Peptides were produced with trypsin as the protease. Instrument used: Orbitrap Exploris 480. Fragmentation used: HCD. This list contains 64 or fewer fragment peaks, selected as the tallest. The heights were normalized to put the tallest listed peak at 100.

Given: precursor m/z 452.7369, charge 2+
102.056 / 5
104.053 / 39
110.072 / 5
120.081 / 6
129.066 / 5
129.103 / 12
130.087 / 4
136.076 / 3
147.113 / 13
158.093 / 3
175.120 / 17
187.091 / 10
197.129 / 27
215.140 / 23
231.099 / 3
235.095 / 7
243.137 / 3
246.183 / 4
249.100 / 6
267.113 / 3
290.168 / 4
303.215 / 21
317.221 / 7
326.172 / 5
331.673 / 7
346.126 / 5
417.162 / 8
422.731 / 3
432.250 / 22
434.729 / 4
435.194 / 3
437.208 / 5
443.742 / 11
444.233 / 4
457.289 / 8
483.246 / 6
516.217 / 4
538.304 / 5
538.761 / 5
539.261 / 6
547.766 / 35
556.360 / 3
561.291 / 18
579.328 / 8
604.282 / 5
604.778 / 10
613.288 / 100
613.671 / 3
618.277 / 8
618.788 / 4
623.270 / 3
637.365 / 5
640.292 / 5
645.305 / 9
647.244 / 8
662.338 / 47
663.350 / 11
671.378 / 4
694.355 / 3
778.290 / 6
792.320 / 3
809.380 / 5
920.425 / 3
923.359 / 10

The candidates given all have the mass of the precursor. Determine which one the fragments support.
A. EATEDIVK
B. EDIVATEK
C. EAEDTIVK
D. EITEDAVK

The peptide is EITEDAVK (D).

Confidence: 0.99
Matched peaks:
102.056	a1
129.103	y1-18
130.087	y1-17
147.113	y1
215.140	a2
243.137	b2
246.183	y2
317.221	y3
326.172	b3-18
331.673	y6(2+)
346.126	TED internal
417.162	TEDA internal
432.250	y4
561.291	y5
662.338	y6
Probable second peptide in the scan: MMERDDFEKR (3+), giving y1 175.120, y2 303.215, y4 579.328, y5 694.355, b6 778.290, y6 809.380